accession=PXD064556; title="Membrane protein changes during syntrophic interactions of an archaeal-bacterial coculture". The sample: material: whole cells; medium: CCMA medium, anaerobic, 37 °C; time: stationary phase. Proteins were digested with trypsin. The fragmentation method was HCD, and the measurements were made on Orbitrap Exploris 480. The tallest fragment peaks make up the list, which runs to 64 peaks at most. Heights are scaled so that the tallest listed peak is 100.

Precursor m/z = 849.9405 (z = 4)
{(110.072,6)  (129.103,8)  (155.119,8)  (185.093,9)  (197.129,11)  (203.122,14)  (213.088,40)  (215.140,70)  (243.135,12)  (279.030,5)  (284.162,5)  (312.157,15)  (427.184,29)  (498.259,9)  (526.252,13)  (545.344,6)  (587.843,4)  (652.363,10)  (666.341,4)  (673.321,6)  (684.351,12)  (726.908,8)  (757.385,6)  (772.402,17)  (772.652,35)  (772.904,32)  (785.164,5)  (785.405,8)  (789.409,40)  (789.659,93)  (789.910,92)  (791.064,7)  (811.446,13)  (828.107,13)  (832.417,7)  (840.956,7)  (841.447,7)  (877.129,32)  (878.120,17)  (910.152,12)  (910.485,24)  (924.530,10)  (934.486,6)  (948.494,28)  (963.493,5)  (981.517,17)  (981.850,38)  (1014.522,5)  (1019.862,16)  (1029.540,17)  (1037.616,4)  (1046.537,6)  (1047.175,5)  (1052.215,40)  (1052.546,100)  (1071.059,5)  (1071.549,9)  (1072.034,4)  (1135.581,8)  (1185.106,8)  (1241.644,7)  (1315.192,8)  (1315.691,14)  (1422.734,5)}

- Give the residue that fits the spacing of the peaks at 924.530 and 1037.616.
  Spacing 113.086 -> leucine or isoleucine (L/I), residue mass 113.084.

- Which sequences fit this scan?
  1. EIPDVDVFLVEGGVRSEHDEHLIHEIREK, probability 99%

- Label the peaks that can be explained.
  y(4) (545.344) | y(6) (811.446) | y(7) (924.530) | y(8) (1037.616) | y(9)²⁺ (587.843) | y(10)²⁺ (652.363) | y(18)²⁺ (1071.059) | y(19)²⁺ (1135.581) | y(19)³⁺ (757.385) | y(20)²⁺ (1185.106) | y(21)²⁺ (1241.644) | y(21)³⁺ (828.107) | y(22)²⁺ (1315.192) | y(22)³⁺ (877.129) | y(23)³⁺ (910.152) | y(24)³⁺ (948.494) | y(25)³⁺ (981.517) | y(26)³⁺ (1019.862) | y(27)³⁺ (1052.215) | y(27)⁴⁺ (789.409) | b(2) (243.135) | y(1)-H2O (129.103) | a(2) (215.140) | int. PDV (312.157) | int. PDVD (427.184) | int. PDVDV (526.252) | int. PDVDVF (673.321) | imm H (110.072) | y(27)⁴⁺ 13C (789.659) | y(27)⁴⁺ 13C2 (789.910) | y(23)³⁺ 13C (910.485) | y(25)³⁺ 13C (981.850) | y(27)³⁺ 13C (1052.546) | y(22)²⁺ 13C (1315.691)